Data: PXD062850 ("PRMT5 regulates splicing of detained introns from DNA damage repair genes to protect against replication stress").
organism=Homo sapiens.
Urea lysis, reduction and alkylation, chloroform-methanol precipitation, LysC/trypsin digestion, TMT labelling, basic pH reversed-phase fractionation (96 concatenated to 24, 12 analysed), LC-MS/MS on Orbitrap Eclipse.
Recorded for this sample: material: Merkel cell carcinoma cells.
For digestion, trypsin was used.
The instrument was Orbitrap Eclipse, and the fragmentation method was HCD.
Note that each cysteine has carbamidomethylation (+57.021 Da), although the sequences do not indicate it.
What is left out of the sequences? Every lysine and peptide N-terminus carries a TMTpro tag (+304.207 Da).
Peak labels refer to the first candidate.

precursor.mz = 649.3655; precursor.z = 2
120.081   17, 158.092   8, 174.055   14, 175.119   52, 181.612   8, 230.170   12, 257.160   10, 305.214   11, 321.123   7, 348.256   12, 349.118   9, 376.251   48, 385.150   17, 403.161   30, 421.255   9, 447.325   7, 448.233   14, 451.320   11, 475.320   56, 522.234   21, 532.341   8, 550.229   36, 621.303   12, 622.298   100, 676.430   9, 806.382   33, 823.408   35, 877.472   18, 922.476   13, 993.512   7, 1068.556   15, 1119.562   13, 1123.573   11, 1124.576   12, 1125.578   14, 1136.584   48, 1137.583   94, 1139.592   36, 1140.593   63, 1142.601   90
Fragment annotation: imm F 120.081; y1-NH3 158.092; y1 175.119; y2-NH3 257.160; intact tag 305.214; a1 348.256; b1 376.251; int. PSW[Dioxidation]-H2O 385.150; int. PSW[Dioxidation] 403.161; y3 421.255; a2 447.325; b2 475.320; int. PSW[Dioxidation]F 550.229; y4-NH3 622.298; y6-NH3 806.382; y6 823.408; b5 877.472; y7 922.476
Candidates, best first: {"AVPSW[Dioxidation]FVR": 0.90}
PTMs: dioxidation on W5; Error: +1.0 ppm; Intensity explained: 49%; Bond coverage: 4 of 7; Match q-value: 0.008; Source protein: Isoleucine--tRNA ligase, cytoplasmic (IARS1, P41252); Species: Homo sapiens; Observed mass: 1296.716 Da; Stretches of unproven order: P3-W5, F6-V7